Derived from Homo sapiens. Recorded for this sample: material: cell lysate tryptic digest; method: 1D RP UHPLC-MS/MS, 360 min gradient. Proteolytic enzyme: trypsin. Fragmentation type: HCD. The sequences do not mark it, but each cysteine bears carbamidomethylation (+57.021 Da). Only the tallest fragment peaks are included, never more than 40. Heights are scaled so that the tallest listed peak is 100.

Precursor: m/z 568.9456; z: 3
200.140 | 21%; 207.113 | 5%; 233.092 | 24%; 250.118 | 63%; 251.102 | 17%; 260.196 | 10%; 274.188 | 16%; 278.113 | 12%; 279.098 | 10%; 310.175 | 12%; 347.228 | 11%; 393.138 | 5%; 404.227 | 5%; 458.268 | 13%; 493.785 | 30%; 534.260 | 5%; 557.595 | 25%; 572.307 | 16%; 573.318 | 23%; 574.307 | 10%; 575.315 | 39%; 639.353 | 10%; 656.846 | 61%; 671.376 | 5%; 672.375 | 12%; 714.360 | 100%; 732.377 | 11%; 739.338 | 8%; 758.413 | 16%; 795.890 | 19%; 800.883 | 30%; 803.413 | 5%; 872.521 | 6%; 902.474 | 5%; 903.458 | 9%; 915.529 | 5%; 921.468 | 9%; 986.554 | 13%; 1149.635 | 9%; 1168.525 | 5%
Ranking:
#1 NYDYYASRVPESIK - near certain, 99%
Mass error: -0.3 ppm; Explained intensity: 62%; Bond coverage: 9 of 13; Protein: 3'(2'),5'-bisphosphate nucleotidase 1 (BPNT1, O95861); Measured neutral mass: 1703.815 Da; Stretches of unproven order: S7-V9, P10-E11, I13-K14
Fragment matches: 250.118 a2, 251.102 internal YD-CO, 260.196 y2, 278.113 b2, 279.098 internal YD, 347.228 y3, 393.138 b3, 458.268 y8^2, 493.785 y9^2, 573.318 y5, 575.315 y10^2, 656.846 y11^2, 714.360 y12^2, 795.890 y13^2, 915.529 y8, 986.554 y9, 1149.635 y10